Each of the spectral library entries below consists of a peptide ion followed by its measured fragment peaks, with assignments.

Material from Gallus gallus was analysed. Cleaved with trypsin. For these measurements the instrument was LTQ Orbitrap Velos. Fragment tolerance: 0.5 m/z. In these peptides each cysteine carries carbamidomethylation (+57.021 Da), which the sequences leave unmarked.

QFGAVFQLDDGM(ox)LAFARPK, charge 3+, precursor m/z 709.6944
244.4 21
259.3 33
288.3 22
316.4 50
359.4 51
381.4 22
387.5 109
388.5 18
429.6 30
432.6 18
458.5 61
469.5 37
471.7 35
485.4 39
486.4 70
487.5 30
504.2 56
529.5 42
542.6 38
561.7 104 y10^2 or b10^2
612.8 57
618.8 133 y11^2
619.6 70
671.7 83
673.7 91
674.7 97
675.4 160 y12^2
676.3 121
679.0 84
680.6 93
682.9 679
732.6 120
739.5 202 y13^2
740.2 142
760.5 152 b7-H2O
762.7 145
763.9 141
802.6 133 y7
805.7 260
813.3 999 y14^2
814.2 186
832.3 128
862.8 429 y15^2
863.8 113
914.9 67
926.8 358 y17^2
927.7 88
933.8 87
956.7 48
957.6 45
970.9 45
988.6 53
992.3 37
1006.7 38
1031.9 26
1087.6 18
1088.6 18
1089.7 20
1102.7 20
1103.7 40
1160.7 22
1217.7 31
1218.8 24
1308.6 18
Conf.: very strong, 99%

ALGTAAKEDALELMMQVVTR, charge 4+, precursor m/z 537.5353
143.2 35
165.2 35
170.2 19
171.1 100
175.1 117 y1
184.4 69
186.3 63
202.3 15
209.3 63
224.2 22
228.2 49
251.2 65
276.2 119 y2
277.2 88
281.1 567
282.3 423
283.2 999
309.3 71
310.5 65
350.4 25
375.4 183 y3
376.3 108
378.6 65
386.5 62 a5
394.0 56
416.5 54
417.2 103
438.4 27
440.5 102
474.3 71 y4
504.1 109
505.2 864
505.8 49
509.3 40
510.4 38
569.4 48
600.4 38
602.6 136 y5 or y16^3
603.3 84
634.5 19
642.5 71 b13^2
716.6 52 y6-NH3
733.5 66 y6
734.5 30 y6 isotope
766.9 53
803.5 68
831.5 37
857.6 187 b9
864.6 76 y7
1023.6 60 b11-H2O
1170.7 76 b12
1285.1 91
Conf.: very strong, 99%